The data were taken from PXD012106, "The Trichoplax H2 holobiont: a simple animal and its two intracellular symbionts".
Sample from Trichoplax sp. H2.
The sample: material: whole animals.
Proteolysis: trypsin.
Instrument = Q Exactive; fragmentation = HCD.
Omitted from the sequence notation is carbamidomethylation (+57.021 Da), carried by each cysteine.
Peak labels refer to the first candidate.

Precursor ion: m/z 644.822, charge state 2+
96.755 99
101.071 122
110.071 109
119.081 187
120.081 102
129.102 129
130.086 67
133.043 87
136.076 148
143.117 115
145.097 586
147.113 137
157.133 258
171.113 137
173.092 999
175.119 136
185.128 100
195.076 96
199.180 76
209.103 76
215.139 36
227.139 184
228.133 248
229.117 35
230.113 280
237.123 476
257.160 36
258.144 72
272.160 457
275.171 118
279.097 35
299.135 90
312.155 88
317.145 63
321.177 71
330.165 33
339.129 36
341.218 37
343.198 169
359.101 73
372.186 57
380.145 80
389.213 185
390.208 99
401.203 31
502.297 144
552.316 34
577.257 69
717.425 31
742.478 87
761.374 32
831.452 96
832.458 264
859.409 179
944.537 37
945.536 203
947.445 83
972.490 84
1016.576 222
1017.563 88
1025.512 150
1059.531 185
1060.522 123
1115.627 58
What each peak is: 175.12 -> y1 +R, 552.32 -> y4 +TIY, 859.41 -> y6 +CF, 972.49 -> y7 +I, 1059.53 -> y8 +S, 230.11 -> b2 +TQ, 317.15 -> b3 +S, 299.14 -> b3-18, 101.07 -> immonium Q, 120.08 -> immonium F, 133.04 -> immonium C(cam), 136.08 -> immonium Y
Leading candidate: TQSICFTIYR, probability 0.90
Modified residues: only the fixed ones; Chemical formula: C57H89N15O17S; Theoretical neutral mass: 1287.6282 Da; Bonds covered: 5 of 9; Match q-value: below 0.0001